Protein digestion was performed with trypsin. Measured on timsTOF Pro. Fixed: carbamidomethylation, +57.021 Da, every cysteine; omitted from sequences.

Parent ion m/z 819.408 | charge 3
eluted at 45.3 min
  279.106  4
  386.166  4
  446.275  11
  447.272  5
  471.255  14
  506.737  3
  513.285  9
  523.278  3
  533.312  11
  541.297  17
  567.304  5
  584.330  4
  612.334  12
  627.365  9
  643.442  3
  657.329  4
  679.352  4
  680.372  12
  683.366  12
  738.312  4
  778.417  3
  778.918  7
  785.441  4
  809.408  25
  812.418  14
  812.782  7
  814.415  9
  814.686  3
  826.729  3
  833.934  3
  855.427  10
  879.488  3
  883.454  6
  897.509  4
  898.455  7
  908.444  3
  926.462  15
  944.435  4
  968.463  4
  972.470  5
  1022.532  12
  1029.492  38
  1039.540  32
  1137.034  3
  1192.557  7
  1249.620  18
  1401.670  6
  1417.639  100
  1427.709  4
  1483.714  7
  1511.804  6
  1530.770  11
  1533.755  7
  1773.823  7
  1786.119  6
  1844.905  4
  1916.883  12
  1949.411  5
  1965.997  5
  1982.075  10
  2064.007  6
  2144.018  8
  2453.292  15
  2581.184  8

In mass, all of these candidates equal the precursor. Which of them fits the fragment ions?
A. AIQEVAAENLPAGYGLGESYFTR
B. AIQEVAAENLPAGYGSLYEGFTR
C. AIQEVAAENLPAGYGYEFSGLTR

C: AIQEVAAENLPAGYGYEFSGLTR. The number of matched b and y ions is 14 for A, 14 for B and 18 for C.

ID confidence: 99%
Peak assignments: {"386.17": "internal-AAEN", "446.28": "y4+", "506.74": "y9-NH3++", "523.28": "b5-H2O+", "533.31": "y5+", "541.30": "b5+", "612.33": "b6+", "680.37": "y6+", "683.37": "b7+", "809.41": "y7+", "812.42": "b8+", "898.46": "a9+", "908.44": "b9-H2O+", "926.46": "b9+", "972.47": "y8+", "1022.53": "b10-NH3+", "1029.49": "y9+", "1039.54": "b10+", "1192.56": "y10+", "1427.71": "b14+", "1530.77": "y14+", "1773.82": "y16+", "1844.91": "y17+", "2144.02": "y20+"}